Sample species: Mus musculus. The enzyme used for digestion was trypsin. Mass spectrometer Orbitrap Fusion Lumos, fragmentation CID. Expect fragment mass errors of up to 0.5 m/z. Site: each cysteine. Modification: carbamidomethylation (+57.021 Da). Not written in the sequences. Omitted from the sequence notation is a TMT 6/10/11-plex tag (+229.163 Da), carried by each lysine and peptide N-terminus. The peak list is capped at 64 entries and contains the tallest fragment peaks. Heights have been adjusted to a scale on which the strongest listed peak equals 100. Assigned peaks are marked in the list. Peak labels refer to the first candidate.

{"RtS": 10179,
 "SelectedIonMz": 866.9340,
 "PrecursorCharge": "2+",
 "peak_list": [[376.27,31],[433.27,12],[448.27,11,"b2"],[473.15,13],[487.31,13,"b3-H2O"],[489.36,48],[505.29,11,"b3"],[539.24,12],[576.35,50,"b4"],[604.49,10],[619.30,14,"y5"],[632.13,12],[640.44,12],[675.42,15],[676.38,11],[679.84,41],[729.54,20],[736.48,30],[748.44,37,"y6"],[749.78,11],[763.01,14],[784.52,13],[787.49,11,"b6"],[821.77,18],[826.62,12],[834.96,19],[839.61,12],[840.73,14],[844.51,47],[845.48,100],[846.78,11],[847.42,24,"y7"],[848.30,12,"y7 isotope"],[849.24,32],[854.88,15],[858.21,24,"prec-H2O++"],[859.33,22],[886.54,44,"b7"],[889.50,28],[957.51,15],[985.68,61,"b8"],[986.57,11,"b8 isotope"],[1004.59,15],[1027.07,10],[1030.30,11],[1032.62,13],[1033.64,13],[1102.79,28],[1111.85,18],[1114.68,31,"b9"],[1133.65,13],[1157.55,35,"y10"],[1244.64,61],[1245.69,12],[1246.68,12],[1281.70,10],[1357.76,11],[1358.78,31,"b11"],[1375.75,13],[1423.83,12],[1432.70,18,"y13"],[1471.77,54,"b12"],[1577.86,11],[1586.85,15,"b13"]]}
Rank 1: AFGAPNVVEDEIDQ
How sure: very strong
Mods: only the fixed ones
Monoisotopic mass: 1731.8518 Da
Bonds covered: 11 of 13
From protein: Nuclear protein localization protein 4 homolog (Nploc4, P60670)
Residues: 99-112
Organism: Mus musculus
Specificity: one end was not made by the enzyme
Order not shown by the fragments: P5-N6, D10-E11